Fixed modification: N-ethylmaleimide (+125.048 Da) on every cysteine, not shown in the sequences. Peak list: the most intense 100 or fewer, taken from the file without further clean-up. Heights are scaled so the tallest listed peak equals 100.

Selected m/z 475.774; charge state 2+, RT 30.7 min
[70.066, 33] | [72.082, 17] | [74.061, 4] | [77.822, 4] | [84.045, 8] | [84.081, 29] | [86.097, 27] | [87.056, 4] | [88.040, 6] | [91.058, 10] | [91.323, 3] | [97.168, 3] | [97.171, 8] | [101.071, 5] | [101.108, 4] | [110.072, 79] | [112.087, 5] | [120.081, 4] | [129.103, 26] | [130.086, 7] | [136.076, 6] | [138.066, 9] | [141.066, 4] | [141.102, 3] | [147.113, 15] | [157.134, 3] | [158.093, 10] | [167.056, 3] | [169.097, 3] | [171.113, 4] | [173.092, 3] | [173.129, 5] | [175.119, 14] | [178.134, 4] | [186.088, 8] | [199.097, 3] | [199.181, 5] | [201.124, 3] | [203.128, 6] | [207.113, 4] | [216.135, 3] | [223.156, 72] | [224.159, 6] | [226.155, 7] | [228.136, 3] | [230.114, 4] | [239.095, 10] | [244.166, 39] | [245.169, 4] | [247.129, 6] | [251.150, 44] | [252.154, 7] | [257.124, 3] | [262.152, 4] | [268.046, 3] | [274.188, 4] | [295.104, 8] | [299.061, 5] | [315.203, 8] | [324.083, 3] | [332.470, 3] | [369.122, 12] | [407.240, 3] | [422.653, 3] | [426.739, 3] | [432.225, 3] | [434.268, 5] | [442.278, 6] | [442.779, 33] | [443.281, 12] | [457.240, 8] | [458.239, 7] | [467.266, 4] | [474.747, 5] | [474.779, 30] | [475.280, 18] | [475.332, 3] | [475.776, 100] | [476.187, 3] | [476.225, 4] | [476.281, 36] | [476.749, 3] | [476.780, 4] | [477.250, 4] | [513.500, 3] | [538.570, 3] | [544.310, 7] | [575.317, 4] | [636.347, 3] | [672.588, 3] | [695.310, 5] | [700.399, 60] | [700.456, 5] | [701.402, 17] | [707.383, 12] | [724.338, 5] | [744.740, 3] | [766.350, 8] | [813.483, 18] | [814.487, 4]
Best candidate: HIGVTQAPK
Confidence: 99%
Modified residues: none
Intensity explained: 66%
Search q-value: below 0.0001
Observed mass: 949.533 Da
Peaks accounted for:
- y1, 147.113
- y2, 244.166
- y3, 315.203
- y5, 544.310
- y7, 700.399
- y8, 813.483
- b2, 251.150
- b4, 407.240
- b6, 636.347
- b7, 707.383
- y1-H2O, 129.103
- y1-NH3, 130.086
- y2-H2O, 226.155
- a2, 223.156
- precursor-NH3^2, 467.266
- precursor^2, 475.776
- AP-CO internal, 141.102
- AP internal, 169.097
- IG internal, 171.113
- VT-CO internal, 173.129
- VT internal, 201.124
- TQ internal, 230.114
- imm. P, 70.066
- imm. V, 72.082
- imm. T, 74.061
- imm. Q-NH3, 84.045
- imm. K-NH3, 84.081
- imm. L/I, 86.097
- imm. Q, 101.071
- imm. K, 101.108
- imm. H, 110.072
- a2 iso1, 224.159
- y2 iso1, 245.169
- b2 iso1, 252.154
- precursor^2 iso1, 476.281
- precursor^2 iso2, 476.780
- y7 iso1, 701.402
- y8 iso1, 814.487

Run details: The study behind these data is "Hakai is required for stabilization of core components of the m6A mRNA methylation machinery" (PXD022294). Taxon: Drosophila melanogaster. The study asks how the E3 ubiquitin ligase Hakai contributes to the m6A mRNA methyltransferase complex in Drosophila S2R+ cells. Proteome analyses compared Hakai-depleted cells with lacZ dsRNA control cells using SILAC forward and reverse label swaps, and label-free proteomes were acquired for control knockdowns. The sample: strain: S2R+; material: cells; genotype: control knockdown (lacZ dsRNA). Digested with trypsin. Fragmentation: HCD; instrument: Q Exactive Plus.